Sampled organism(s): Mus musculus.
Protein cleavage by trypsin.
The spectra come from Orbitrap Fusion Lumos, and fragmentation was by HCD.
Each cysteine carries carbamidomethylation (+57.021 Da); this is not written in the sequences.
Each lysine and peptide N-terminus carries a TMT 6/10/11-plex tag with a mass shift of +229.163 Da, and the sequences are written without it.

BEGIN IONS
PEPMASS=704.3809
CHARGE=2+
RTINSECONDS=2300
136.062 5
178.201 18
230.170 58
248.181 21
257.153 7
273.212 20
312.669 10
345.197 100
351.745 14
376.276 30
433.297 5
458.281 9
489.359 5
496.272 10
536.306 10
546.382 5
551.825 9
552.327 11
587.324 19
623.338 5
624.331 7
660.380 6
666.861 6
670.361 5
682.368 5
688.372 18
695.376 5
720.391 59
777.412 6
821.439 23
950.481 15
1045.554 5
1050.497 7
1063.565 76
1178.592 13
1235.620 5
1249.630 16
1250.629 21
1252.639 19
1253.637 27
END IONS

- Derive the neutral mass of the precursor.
  Taking the proton mass 1.00728 off the m/z and then multiplying by 2 gives 1406.747 Da.

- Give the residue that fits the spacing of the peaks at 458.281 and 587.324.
  The spacing comes out at 129.043. That corresponds to glutamate (E), residue mass 129.043.

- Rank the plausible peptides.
  N[Deamidated]LETPSCK
Assignment confidence: 99%
Competing matches: -

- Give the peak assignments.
  230.170,cleaved tag
345.197,b1
376.276,y1
458.281,b2
536.306,y2
587.324,b3
623.338,y3
660.380,a4
670.361,b4-18
688.372,b4
695.376,parent-18^2
720.391,y4
821.439,y5
950.481,y6
1045.554,y7-18
1063.565,y7

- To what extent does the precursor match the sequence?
  The calculated m/z is 704.3813, so the error is -0.6 ppm.

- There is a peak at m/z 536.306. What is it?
  You are looking at y2 at m/z 536.306, which corresponds to the last 2 residues (CK), charge 1+.

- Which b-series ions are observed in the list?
  b1, b2, b3 and b4.

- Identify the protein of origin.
  Adenylate kinase 2, mitochondrial (Ak2, Q9WTP6), residues 86 to 93.